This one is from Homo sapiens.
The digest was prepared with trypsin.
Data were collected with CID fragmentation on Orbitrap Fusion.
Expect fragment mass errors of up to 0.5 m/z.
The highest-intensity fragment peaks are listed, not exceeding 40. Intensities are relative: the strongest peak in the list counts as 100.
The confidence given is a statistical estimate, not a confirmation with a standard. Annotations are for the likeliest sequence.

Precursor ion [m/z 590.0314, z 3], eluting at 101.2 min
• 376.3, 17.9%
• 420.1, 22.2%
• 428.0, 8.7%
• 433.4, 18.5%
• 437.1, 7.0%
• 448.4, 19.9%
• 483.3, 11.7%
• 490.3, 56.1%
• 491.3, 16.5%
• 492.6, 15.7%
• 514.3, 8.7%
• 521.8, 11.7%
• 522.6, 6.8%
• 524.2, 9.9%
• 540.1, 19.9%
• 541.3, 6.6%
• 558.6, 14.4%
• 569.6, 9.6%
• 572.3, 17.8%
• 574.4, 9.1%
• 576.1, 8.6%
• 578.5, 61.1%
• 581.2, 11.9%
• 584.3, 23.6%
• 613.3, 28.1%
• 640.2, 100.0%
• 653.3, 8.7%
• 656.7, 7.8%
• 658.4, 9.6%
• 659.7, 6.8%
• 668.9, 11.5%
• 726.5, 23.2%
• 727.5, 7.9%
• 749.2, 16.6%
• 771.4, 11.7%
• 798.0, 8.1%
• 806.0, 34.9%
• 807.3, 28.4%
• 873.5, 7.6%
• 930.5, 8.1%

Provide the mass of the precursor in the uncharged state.
The m/z less the proton mass (1.00728), all multiplied by 3, is 1767.072 Da.

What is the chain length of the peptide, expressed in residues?
Length: 14 residues.

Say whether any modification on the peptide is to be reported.
Yes. Reportable: a TMT 6/10/11-plex tag on the N-terminus.

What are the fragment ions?
* 420.1 = y7++
* 448.4 = y8++
* 514.3 = b3 or b8++
* 521.8 = y9++
* 541.3 = y4
* 578.5 = y10++
* 584.3 = p-H2O+++
* 613.3 = b4
* 656.7 = y12++
* 726.5 = b5
* 727.5 = b5 isotope
* 749.2 = b12++
* 873.5 = b6
* 930.5 = b7

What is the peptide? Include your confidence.
[TMT6plex]-NLGVIFGPSLIRPR
Match confidence: 99%

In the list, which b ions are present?
b4, b5, b6, b7 and b12.

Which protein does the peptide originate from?
Rho GTPase-activating protein 29 (ARHGAP29, Q52LW3), residues 841 to 854.